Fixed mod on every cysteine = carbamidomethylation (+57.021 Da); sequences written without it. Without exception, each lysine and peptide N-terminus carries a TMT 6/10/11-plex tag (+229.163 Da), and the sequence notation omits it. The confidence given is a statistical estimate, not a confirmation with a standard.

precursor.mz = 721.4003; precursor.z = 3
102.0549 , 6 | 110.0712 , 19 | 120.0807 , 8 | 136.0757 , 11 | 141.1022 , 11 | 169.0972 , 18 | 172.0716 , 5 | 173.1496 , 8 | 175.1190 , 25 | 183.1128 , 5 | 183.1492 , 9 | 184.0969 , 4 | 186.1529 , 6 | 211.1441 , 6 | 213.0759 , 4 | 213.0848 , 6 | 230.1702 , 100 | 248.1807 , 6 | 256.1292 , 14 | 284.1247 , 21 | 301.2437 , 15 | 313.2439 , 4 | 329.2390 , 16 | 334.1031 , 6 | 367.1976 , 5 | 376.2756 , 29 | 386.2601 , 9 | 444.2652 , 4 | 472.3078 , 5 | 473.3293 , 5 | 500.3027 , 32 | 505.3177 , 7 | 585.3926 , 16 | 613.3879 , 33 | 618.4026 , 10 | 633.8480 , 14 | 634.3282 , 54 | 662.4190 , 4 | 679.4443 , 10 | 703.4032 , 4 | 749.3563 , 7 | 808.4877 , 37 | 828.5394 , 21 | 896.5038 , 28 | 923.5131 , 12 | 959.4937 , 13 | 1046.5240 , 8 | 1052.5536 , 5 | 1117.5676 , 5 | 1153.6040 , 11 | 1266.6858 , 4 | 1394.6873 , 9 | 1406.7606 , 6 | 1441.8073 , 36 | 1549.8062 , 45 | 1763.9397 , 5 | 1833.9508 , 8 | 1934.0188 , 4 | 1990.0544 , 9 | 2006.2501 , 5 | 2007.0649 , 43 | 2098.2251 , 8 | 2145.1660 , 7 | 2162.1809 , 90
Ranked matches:
1) VGNLPADITEDEFKR (confidence 99%)
PTMs: only the fixed ones
Calculated mass: 2161.1785 Da
Matched intensity: 55%
Protein match: Splicing factor, proline- and glutamine-rich (SFPQ, P23246)
Position in protein: 301-315
Organism: Homo sapiens
Observed mass: 2161.179 Da
Peptide ends: one end was not made by the enzyme
Residues whose order the peaks leave open: P5-D7, F13-K14
Assignments: 102.0549 imm E | 120.0807 imm F | 175.1190 y(1) | 230.1702 cleaved tag | 284.1247 int PAD | 301.2437 a(1) | 329.2390 b(1) | 386.2601 b(2) | 472.3078 a(3) | 500.3027 b(3) | 585.3926 a(4) | 613.3879 b(4) | 633.8480 y(8)++ | 662.4190 y(3)-NH3 | 679.4443 y(3) | 808.4877 y(4) | 896.5038 b(7) | 923.5131 y(5) | 1052.5536 y(6) | 1153.6040 y(7) | 1266.6858 y(8) | 1549.8062 y(11) | 1833.9508 y(14) | 2162.1809 precursor

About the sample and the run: In terms of species, the sample is from Homo sapiens. Sample details: material: esophageal biopsy; multiplexed: Barrett's esophagus, paired adjacent normal and non-Barrett's control biopsies. For digestion, trypsin was used. Measurements were performed with Q Exactive HF-X as the instrument. Charge deconvolution was applied to those fragments whose charge was readable.